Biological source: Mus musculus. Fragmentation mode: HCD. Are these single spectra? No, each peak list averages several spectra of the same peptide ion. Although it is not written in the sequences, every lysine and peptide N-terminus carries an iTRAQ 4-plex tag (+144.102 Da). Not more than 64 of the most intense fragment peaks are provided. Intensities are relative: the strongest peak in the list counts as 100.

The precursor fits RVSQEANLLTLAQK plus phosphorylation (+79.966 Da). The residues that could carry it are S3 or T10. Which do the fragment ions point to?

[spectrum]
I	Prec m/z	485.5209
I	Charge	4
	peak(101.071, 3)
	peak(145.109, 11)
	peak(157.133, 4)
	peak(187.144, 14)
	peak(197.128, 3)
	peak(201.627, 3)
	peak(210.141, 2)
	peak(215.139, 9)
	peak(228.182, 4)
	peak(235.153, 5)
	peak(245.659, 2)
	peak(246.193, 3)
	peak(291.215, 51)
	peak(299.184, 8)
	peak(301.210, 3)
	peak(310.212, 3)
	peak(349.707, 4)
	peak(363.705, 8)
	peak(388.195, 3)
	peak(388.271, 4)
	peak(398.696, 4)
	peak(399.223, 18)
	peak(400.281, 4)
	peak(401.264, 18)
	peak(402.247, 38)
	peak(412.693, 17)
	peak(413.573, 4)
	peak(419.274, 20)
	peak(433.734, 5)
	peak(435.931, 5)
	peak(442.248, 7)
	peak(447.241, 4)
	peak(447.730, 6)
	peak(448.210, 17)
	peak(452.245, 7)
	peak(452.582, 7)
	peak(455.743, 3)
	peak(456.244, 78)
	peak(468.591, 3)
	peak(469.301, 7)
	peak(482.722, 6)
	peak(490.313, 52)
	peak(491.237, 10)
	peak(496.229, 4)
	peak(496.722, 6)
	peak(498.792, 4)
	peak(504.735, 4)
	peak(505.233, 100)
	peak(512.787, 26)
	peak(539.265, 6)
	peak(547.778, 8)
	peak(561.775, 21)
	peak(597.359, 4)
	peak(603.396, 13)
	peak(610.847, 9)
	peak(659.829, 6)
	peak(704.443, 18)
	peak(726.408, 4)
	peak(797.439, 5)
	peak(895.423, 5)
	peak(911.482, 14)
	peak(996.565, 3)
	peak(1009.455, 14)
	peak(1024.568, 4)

The ions b7++ at 505.233, b8++ at 561.775 and y5 at 704.443 fit S3 and not T10. It sits on S3: RVS[Phospho]QEANLLTLAQK.

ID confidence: high
Assigned peaks: 101.071: Q immonium; 145.109: intact tag; 187.144: int(LT-CO); 197.128: int(LT-H2O); 201.627: y2-NH3++; 210.141: y2++; 215.139: int(LT); 235.153: b3-H3PO4++; 245.659: y3++; 291.215: y1; 299.184: b4-H3PO4++; 301.210: b1; 363.705: b5-H3PO4++; 399.223: b6-H3PO4++; 400.281: b2; 401.264: y2-H2O; 402.247: y2-NH3; 412.693: b5++; 419.274: y2; 448.210: b6++; 456.244: b7-H3PO4++; 469.301: b3-H3PO4; 490.313: y3; 496.229: b7-H2O++; 496.722: b7-NH3++; 505.233: b7++; 512.787: b8-H3PO4++; 561.775: b8++; 597.359: b4-H3PO4; 603.396: y4; 659.829: b10-H2O++; 704.443: y5; 726.408: b5-H3PO4; 797.439: b6-H3PO4; 895.423: b6; 911.482: b7-H3PO4; 1009.455: b7; 1024.568: b8-H3PO4